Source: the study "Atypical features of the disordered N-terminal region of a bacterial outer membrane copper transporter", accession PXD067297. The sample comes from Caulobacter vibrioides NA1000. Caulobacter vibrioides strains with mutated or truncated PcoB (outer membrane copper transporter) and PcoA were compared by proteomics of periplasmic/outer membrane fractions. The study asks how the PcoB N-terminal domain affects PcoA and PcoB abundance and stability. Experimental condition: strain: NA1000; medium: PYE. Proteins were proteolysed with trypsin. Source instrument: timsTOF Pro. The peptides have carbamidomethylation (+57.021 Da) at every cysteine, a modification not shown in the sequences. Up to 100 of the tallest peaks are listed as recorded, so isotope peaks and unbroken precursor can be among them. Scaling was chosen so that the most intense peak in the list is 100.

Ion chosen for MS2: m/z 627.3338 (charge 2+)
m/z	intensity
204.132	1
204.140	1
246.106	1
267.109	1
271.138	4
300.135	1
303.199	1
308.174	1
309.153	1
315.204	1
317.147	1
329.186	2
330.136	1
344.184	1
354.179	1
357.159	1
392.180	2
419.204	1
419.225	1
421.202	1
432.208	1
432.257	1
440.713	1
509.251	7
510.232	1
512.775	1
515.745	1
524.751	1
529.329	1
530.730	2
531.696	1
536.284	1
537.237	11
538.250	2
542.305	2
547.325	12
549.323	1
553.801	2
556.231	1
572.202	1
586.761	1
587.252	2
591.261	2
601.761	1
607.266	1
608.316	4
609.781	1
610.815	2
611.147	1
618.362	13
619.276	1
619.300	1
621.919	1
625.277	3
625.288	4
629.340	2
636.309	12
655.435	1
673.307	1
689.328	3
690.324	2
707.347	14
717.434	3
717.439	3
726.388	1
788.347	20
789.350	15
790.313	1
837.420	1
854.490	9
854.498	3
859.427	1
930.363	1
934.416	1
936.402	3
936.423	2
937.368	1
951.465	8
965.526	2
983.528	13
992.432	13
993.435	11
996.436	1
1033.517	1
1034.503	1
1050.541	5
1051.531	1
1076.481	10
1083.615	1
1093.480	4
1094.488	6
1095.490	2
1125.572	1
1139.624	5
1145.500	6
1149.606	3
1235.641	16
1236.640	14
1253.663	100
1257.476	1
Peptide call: NGVEHVAPFVGK, 0.99
Modified residues: none
Chemical formula: C57H88N16O16
Mass error: -2.7 ppm
Cleavages seen: 8 of 11
Source protein: 2-dehydropantoate 2-reductase (CC_0261, Q9ABG6)
Measured neutral mass: 1252.653 Da
Residues whose order the peaks leave open: G2-V3, P8-F9, G11-K12
Matched peaks:
ion	m/z
y2 +GK	204.132
y3 +V	303.199
y5 +PF	547.325
y6 +A	618.362
y7 +V	717.434
y8 +H	854.490
y9 +E	983.528
y11 +GV	1139.624
b3 +NGV	271.138
b5 +EH	537.237
b6 +V	636.309
b7 +A	707.347
b7++	354.179
b9 +PF	951.465
b10 +V	1050.541
y4-H2O	432.257
y9-H2O	965.526
b6-NH3	619.276
b7-H2O	689.328
b10-NH3	1033.517
a6	608.316
precursor	1253.663
internal-HVA	308.174
Probable second peptide in the scan: ASTGFYDYEAK (2+, m/z 626.28): b4 317.147, y6 788.347, y8 992.432, y9 1093.480